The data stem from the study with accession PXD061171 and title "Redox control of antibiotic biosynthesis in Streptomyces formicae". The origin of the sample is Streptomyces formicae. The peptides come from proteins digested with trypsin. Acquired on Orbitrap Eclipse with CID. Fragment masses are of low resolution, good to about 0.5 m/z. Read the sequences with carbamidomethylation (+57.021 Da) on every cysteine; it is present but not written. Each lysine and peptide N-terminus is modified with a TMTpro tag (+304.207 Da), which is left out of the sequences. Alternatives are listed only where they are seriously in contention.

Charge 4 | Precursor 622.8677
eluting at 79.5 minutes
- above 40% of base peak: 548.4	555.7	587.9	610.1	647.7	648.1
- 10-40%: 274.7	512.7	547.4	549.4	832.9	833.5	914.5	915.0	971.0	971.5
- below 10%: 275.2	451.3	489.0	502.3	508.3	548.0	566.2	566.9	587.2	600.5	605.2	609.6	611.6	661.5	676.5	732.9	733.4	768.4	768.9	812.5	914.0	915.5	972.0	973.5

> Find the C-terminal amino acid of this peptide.
K (lysine).

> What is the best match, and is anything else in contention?
EKAEGEVLAEYLPK (confidence 99%)

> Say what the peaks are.
y1 (451.3); y2 (548.4); y2²⁺ (274.7); y3 (661.5); b7²⁺ (676.5); b8²⁺ (732.9); b10²⁺ (832.9); b11²⁺ (914.5); b12²⁺ (971.0); y2 13C (549.4)

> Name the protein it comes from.
Transamidase GatB domain protein (KY5_4329, A0A291QCX2), residues 82 to 95.

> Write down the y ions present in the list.
y1, y2 and y3.

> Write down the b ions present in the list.
b7, b8, b10, b11 and b12.